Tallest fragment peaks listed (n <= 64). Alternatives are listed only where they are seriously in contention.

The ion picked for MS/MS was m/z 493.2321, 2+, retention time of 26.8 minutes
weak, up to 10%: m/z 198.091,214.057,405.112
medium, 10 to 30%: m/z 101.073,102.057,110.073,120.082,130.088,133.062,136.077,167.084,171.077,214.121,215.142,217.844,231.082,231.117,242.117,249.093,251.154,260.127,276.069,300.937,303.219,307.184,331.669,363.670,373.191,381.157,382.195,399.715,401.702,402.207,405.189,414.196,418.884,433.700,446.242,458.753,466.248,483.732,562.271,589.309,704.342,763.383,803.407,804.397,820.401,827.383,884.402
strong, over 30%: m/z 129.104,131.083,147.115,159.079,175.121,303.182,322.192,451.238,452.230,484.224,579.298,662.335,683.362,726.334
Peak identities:
Q immonium 101.073
E immonium 102.057
F immonium 120.082
a(2) 131.083
b(2) 159.079
y(1) 175.121
int(TM(ox)-H2O) 231.082
b(3)-H2O 242.117
int(TM(ox)) 249.093
b(3) 260.127
y(2) 322.192
y(5)-CH4SO²⁺ 331.669
y(5)²⁺ 363.670
y(6)-CH4SO²⁺ 382.195
y(6)-H2O²⁺ 405.189
y(6)²⁺ 414.196
y(7)-H2O²⁺ 433.700
y(3) 451.238
precursor-H2O²⁺ 484.224
y(4)-NH3 562.271
y(4) 579.298
y(5)-CH4SO 662.335
y(5) 726.334
y(6)-CH4SO 763.383
y(7)-CH4SO 820.401
y(6) 827.383
y(7) 884.402
Interpretation: TGTM(ox)QEFR
Reliability: 99%
Other possibilities: none close
Formula: C40H64N12O15S
Monoisotopic mass: 984.4335 Da
Mass error: +16.4 ppm
Intensity explained: 52%
Taxon: Brochothrix thermosphacta

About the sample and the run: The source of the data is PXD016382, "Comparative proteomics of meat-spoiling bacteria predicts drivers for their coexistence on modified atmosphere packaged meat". Enzyme used for proteolysis: trypsin. Instrument: Q Exactive HF-X; fragmentation: HCD.